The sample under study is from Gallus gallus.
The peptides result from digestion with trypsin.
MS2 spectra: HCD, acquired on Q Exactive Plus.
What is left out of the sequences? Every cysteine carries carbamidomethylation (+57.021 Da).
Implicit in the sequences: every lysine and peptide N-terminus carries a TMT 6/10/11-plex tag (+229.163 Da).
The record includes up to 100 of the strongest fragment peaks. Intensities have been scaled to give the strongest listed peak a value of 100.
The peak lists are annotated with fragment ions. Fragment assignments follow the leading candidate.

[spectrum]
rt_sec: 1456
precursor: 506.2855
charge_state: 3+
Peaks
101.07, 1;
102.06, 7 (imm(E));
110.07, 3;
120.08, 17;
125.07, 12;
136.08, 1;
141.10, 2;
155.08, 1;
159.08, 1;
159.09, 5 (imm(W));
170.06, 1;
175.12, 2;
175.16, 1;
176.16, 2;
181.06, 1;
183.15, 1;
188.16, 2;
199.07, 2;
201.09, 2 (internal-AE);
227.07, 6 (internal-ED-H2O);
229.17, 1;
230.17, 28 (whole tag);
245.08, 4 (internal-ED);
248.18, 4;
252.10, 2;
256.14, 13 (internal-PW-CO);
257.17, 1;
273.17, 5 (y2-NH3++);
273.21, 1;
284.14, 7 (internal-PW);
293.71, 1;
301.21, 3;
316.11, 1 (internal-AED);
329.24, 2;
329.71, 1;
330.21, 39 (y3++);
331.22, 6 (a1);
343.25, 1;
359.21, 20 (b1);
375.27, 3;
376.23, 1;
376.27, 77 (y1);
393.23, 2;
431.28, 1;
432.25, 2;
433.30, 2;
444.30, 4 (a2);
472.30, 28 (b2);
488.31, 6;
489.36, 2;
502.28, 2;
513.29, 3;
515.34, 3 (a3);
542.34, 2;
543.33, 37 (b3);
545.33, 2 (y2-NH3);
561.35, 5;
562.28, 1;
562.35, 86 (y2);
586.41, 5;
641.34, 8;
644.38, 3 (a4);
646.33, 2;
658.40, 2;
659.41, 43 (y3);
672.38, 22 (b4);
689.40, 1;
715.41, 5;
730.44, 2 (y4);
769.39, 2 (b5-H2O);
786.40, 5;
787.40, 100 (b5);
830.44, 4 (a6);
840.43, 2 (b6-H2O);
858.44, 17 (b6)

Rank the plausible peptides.
  ELAEDAPWK: almost certain, 99%

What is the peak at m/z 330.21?
That peak, m/z 330.21, is y3++: the last 3 residues (PWK), charge 2+.

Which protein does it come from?
CgABP260 (Q90WF0), residues 24 to 32; number of other genes with the same peptide: 1.

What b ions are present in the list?
b1, b2, b3, b4, b5 and b6.

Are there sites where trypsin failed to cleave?
No site was missed.